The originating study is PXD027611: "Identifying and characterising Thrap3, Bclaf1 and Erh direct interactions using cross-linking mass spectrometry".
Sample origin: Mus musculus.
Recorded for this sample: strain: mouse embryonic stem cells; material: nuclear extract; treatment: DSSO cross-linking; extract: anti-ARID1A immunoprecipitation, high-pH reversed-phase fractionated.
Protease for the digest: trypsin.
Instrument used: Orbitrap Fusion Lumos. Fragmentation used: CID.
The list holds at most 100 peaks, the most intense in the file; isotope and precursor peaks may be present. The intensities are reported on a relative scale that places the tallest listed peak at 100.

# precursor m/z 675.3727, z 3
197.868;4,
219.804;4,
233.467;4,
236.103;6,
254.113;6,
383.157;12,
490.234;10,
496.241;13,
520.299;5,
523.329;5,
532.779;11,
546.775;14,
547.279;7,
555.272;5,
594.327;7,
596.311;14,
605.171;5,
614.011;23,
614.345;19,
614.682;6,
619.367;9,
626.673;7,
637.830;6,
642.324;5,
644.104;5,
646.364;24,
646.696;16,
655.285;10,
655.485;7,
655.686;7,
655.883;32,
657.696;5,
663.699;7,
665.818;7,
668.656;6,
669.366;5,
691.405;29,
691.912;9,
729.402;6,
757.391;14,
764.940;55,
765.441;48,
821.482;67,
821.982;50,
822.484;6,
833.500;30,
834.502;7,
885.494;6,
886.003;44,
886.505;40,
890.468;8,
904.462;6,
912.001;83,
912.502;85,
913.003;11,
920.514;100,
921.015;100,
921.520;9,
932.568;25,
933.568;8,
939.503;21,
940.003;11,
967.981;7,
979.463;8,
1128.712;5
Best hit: SPS[Dehydrated]ELFAQHIVTIVHHVK (confidence 0.85); or another sequence or form (confidence 0.15)
Mods: dehydration on S3
Calculated mass: 2023.1003 Da
Matched intensity: 87%
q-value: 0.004
Source protein: Thyroid hormone receptor-associated protein 3 (Thrap3, Q569Z6)
Protein's organism: Mus musculus
Observed mass: 2023.096 Da
Order not shown by the fragments: Q8-H9, T12-I13, H15-V17
Ions assigned: 236.103 [b3-H2O] | 254.113 [b3] | 383.157 [b4] | 490.234 [b9 2+] | 496.241 [b5] | 520.299 [y4] | 523.329 [y9 2+] | 546.775 [b10 2+] | 547.279 [b10 2+ M+1] | 596.311 [b11 2+] | 614.011 [y16 3+] | 614.345 [y16 3+ M+1] | 614.682 [y16 3+ M+2] | 619.367 [y5] | 637.830 [b12-H2O 2+] | 646.364 [y17 3+] | 646.696 [y17 3+ M+1] | 655.883 [y11 2+] | 669.366 [p-H2O 3+] | 691.405 [y12 2+] | 691.912 [y12 2+ M+1] | 764.940 [y13 2+] | 765.441 [y13 2+ M+1] | 821.482 [y14 2+] | 821.982 [y14 2+ M+1] | 822.484 [y14 2+ M+2] | 833.500 [y7] | 834.502 [y7 M+1] | 886.003 [y15 2+] | 886.505 [y15 2+ M+1] | 912.001 [y16-NH3 2+] | 912.502 [y16-NH3 2+ M+1] | 913.003 [y16-NH3 2+ M+2] | 920.514 [y16 2+] | 921.015 [y16 2+ M+1] | 921.520 [y16 2+ M+2] | 932.568 [y8] | 933.568 [y8 M+1] | 939.503 [b17 2+] | 940.003 [b17 2+ M+1] | 979.463 [b9]